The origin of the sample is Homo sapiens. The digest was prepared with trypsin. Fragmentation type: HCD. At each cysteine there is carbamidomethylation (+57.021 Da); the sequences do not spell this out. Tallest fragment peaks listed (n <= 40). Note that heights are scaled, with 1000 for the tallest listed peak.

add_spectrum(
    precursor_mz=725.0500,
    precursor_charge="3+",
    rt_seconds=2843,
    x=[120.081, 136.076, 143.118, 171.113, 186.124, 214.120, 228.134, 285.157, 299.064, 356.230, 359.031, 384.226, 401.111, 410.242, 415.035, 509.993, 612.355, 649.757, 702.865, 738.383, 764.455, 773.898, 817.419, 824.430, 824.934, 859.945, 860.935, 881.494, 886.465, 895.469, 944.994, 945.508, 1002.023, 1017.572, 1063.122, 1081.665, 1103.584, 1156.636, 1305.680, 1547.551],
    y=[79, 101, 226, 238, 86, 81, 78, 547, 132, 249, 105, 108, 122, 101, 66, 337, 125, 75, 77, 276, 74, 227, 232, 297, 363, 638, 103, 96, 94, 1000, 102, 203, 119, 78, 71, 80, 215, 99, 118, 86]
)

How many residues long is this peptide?
23 residues in total.

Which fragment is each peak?
y8+ 817.42
y9+ 945.51
y11+ 1103.58
y13+ 1305.68
y14++ 702.87
y15++ 738.38
y16++ 773.90
y17++ 824.43
y18++ 859.95
y19++ 895.47
y20++ 944.99
y21++ 1002.02
b2+ 171.11
b3+ 285.16
b4+ 384.23
y19-H2O++ 886.47
a2+ 143.12
a4+ 356.23
int(KG) 186.12
int(NV) 214.12
int(LN) 228.13
y17++ isotope 824.93

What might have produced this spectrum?
GLNVAATAAVMAASKGQGALSER [confident, 99%]